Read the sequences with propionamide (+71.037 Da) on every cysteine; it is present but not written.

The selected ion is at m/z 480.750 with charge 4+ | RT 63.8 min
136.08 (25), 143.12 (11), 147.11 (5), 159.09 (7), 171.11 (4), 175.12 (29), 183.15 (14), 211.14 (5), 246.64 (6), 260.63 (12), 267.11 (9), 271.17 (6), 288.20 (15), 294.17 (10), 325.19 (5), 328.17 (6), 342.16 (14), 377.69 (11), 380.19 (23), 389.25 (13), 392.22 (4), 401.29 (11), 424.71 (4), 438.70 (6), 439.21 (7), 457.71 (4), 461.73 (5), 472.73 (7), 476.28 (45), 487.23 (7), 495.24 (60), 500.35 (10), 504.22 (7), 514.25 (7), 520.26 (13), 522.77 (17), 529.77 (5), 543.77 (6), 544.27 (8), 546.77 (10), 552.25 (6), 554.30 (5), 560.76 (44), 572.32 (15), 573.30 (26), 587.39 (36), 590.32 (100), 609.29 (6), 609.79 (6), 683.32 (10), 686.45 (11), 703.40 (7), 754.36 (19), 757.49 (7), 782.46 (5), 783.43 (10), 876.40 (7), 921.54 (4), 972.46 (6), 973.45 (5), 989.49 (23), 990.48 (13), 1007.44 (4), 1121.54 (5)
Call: FKHENYGLMPLNSTLR
Chance of being right: 99%
Modifications: none
Calculated mass: 1918.9724 Da
Explained intensity: 61%
Bonds covered: 9 of 15
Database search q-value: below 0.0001
Measured neutral mass: 1918.971 Da
Stretches of unproven order: F1-G7
Matched peaks: [(590.32, "y5"), (495.24, "b8^2"), (476.28, "y4"), (560.76, "b9^2"), (175.12, "y1"), (573.30, "y5-17"), (136.08, "immonium Y"), (989.49, "b8"), (288.20, "y2"), (572.32, "y5-18"), (183.15, "int. PL-28"), (389.25, "y3"), (143.12, "int. GL-28"), (783.43, "y7-17"), (267.11, "int. HE"), (703.40, "y6"), (876.40, "b7"), (439.21, "b7^2+i"), (972.46, "b8-17"), (438.70, "b7^2"), (552.25, "b9-17^2"), (609.79, "b10^2+i"), (609.29, "b10^2"), (271.17, "y2-17"), (325.19, "int. PLN"), (211.14, "int. PL"), (782.46, "y7-18"), (392.22, "y7-17^2"), (171.11, "int. GL")]
Probable co-eluting peptide: RHPEYAVSVLLR (3+), giving b2 294.17, y3 401.29, y4 500.35, b4 520.26, y5 587.39, b5 683.32, y6 686.45, b6 754.36, y7 757.49

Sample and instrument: Sample source (organism): Bos taurus. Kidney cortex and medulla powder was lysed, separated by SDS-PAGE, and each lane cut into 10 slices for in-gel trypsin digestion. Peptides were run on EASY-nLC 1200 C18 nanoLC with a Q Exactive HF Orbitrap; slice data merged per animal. The sample: strain: German Holstein; material: kidney cortex and medulla; medium: total mixed ration, 15% crude protein. The peptides come from proteins digested with trypsin. Note that the instrument was Q Exactive HF.